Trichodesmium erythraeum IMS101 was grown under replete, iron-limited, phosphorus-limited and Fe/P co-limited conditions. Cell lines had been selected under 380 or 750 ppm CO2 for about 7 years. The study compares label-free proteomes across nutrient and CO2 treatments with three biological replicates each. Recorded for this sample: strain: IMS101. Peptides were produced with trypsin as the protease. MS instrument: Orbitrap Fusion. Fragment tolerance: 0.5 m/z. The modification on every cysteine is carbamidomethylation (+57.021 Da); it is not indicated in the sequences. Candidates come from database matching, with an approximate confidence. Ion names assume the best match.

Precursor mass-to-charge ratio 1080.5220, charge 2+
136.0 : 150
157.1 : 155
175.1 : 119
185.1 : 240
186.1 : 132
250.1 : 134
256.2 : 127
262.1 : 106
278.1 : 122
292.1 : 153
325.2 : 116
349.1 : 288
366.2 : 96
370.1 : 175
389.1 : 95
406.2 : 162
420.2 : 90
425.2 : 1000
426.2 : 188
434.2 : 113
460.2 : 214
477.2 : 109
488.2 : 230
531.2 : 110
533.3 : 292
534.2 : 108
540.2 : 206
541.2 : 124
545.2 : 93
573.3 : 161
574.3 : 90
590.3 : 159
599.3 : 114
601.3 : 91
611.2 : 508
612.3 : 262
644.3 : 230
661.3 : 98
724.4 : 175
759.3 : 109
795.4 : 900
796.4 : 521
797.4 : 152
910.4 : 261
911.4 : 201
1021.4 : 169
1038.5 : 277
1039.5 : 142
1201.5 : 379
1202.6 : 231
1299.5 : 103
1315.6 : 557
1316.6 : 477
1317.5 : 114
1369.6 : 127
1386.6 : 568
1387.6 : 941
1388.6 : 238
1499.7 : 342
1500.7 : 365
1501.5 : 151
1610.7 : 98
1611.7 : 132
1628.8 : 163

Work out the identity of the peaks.
y1 = 175.1, y2 = 262.1, y3 = 425.2, y4 = 540.2, y5 = 611.2, y6 = 724.4, y7 = 795.4, y8 = 910.4, y9 = 1038.5, y10 = 1201.5, y10^2 = 601.3, y11 = 1315.6, y12 = 1386.6, y13 = 1499.7, b2 = 185.1, b3 = 256.2, b4 = 370.1, b5 = 533.3, b6 = 661.3, y9-17 = 1021.4, y14-17 = 1610.7, b6-17 = 644.3, a2 or y1-18 = 157.1, imm. Y = 136.0, y3 isotope = 426.2, b5 isotope = 534.2, y5 isotope = 612.3, y7 isotope = 796.4, y9 isotope = 1039.5, y10 isotope = 1202.6, y11 isotope = 1316.6, y13 isotope = 1500.7

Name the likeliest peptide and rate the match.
{"AIANYQLANYQDAIADYSR": "99%"}

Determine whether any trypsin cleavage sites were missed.
No missed cleavages.

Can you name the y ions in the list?
y1, y2, y3, y4, y5, y6, y7, y8, y9, y10, y11, y12 and y13.

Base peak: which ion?
m/z 425.2 is labelled y3, which refers to the last 3 residues (YSR), charge 1+.

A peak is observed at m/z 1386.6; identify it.
That's y12 at m/z 1386.6, in other words the last 12 residues (ANYQDAIADYSR), charge 1+.